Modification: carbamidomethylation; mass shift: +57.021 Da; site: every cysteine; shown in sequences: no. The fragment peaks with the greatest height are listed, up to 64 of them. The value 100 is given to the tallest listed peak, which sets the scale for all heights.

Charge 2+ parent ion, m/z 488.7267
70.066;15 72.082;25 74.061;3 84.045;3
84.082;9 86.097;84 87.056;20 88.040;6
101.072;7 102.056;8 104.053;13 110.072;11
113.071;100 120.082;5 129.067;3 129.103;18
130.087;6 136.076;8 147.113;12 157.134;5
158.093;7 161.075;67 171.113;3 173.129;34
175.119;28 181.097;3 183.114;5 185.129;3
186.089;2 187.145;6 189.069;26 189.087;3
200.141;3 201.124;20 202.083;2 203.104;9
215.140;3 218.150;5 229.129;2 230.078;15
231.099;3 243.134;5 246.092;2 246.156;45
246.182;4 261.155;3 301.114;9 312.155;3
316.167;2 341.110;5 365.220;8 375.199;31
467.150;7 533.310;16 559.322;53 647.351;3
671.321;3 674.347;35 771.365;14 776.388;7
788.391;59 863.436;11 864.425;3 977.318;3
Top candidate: GMNDALEAR
Estimated probability: 90%
Chemical formula: C38H65N13O15S
Precursor mass error: -5.7 ppm
Backbone bonds with an ion: 6 of 8
Protein match: Valine--tRNA ligase, mitochondrial (SMACR_05409, A0A8S8ZMW2)
Protein positions: 819-827
Precursor neutral mass: 975.439 Da
Assigned peaks: 86.097 is immonium L/I; 161.075 is a2; 788.391 is y7; 559.322 is y5; 246.156 is y2; 674.347 is y6; 375.199 is y3; 175.119 is y1; 189.069 is b2; 87.056 is immonium N; 230.078 is internal ND; 771.365 is y7-NH3; 104.053 is immonium M; 301.114 is internal NDA; 102.056 is immonium E; 158.093 is y1-NH3; 88.040 is immonium D; 157.134 is internal AL-CO; 243.134 is internal LE; 215.140 is internal LE-CO; 84.045 is immonium E-H2O; 185.129 is internal AL; 202.083 is internal ND-CO; 246.092 is internal MN; 229.129 is y2-NH3

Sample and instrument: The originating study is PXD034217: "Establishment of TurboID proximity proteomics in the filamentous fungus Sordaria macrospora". Source species: Sordaria macrospora. The study establishes TurboID-based proximity labeling (BioID) in the filamentous fungus Sordaria macrospora, using the STRIPAK complex interactor SCI1 as bait. Four biological replicates of a deletion strain complemented with SCI1-TurboID and four of a control strain expressing free TurboID were biotin-boosted, and biotinylated proteins were affinity-enriched and quantified label-free. Experimental condition: material: mycelium; medium: Sordaria Westergaard's medium with 50 nM biotin and 40 mg/L arginine; time: 4 days growth; treatment: biotin boost 10 µM, 30 min; extract: biotin affinity purification (Strep-Tactin). The peptides come from proteins digested with trypsin. Mass spectrometer used: Q Exactive HF. The software merged each recognised isotope cluster into one peak at charge 1.